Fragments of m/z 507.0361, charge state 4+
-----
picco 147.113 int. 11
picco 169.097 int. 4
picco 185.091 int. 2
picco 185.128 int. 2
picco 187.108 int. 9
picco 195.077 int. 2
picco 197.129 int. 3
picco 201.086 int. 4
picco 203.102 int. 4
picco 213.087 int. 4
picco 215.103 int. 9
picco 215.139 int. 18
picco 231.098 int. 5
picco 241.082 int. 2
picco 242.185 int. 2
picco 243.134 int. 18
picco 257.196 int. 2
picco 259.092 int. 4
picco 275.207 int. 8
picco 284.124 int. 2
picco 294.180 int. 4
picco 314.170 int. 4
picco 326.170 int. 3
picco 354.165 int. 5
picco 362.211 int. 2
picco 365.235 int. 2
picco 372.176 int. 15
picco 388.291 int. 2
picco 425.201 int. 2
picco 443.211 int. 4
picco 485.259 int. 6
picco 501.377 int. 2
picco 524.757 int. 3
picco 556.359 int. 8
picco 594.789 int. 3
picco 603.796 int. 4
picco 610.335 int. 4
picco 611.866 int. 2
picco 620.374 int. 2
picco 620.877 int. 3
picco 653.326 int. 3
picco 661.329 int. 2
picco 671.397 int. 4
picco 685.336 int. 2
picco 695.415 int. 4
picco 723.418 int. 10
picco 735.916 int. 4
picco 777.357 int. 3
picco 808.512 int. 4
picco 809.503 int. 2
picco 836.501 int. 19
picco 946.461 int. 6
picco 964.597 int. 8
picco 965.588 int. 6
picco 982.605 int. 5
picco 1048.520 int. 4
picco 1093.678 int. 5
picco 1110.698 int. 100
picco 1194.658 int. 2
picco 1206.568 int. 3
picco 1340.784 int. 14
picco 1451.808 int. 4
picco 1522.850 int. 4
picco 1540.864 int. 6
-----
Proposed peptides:
1) LEELAETEPERVQIIKK - 99%
Modified residues: none; Bond coverage: 10 of 16; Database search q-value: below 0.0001; Protein: fumarate reductase (NADH) (SMACR_05782, A0A8S8ZKZ3); Protein positions: 142-158; Taxon: Sordaria macrospora
Marked peaks:
-----
picco 147.113 int. 11 "y_1"
picco 169.097 int. 4 "?"
picco 185.091 int. 2 "?"
picco 185.128 int. 2 "internal-LA"
picco 187.108 int. 9 "?"
picco 195.077 int. 2 "?"
picco 197.129 int. 3 "?"
picco 201.086 int. 4 "internal-AE"
picco 203.102 int. 4 "internal-ET-CO"
picco 213.087 int. 4 "internal-ET-H2O"
picco 215.103 int. 9 "?"
picco 215.139 int. 18 "a_2"
picco 231.098 int. 5 "internal-ET"
picco 241.082 int. 2 "internal-EE-H2O"
picco 242.185 int. 2 "internal-IK"
picco 243.134 int. 18 "b_2"
picco 257.196 int. 2 "y_2-H2O"
picco 259.092 int. 4 "internal-EE"
picco 275.207 int. 8 "y_2"
picco 284.124 int. 2 "?"
picco 294.180 int. 4 "?"
picco 314.170 int. 4 "internal-ELA"
picco 326.170 int. 3 "?"
picco 354.165 int. 5 "b_3-H2O"
picco 362.211 int. 2 "?"
picco 365.235 int. 2 "?"
picco 372.176 int. 15 "b_3"
picco 388.291 int. 2 "y_3"
picco 425.201 int. 2 "?"
picco 443.211 int. 4 "internal-EELA"
picco 485.259 int. 6 "b_4"
picco 501.377 int. 2 "y_4"
picco 524.757 int. 3 "?"
picco 556.359 int. 8 "?"
picco 594.789 int. 3 "?"
picco 603.796 int. 4 "?"
picco 610.335 int. 4 "?"
picco 611.866 int. 2 "y_10-NH3²⁺"
picco 620.374 int. 2 "y_10²⁺"
picco 620.877 int. 3 "?"
picco 653.326 int. 3 "?"
picco 661.329 int. 2 "?"
picco 671.397 int. 4 "?"
picco 685.336 int. 2 "b_6"
picco 695.415 int. 4 "?"
picco 723.418 int. 10 "internal-PERVQI"
picco 735.916 int. 4 "?"
picco 777.357 int. 3 "?"
picco 808.512 int. 4 "?"
picco 809.503 int. 2 "?"
picco 836.501 int. 19 "?"
picco 946.461 int. 6 "?"
picco 964.597 int. 8 "?"
picco 965.588 int. 6 "?"
picco 982.605 int. 5 "?"
picco 1048.520 int. 4 "?"
picco 1093.678 int. 5 "y_9-NH3"
picco 1110.698 int. 100 "y_9"
picco 1194.658 int. 2 "?"
picco 1206.568 int. 3 "?"
picco 1340.784 int. 14 "y_11"
picco 1451.808 int. 4 "y_12-H2O"
picco 1522.850 int. 4 "y_13-H2O"
picco 1540.864 int. 6 "y_13"
-----

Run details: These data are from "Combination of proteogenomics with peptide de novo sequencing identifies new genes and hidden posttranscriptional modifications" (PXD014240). The sample was obtained from Sordaria macrospora. Experimental condition: strain: R19027 (wild type); genotype: wild type; genome: PRJNA391581; material: mycelium; time: 7 days; medium: BMM liquid medium; method: trypsin digestion, pH 8. Enzyme used for proteolysis: trypsin.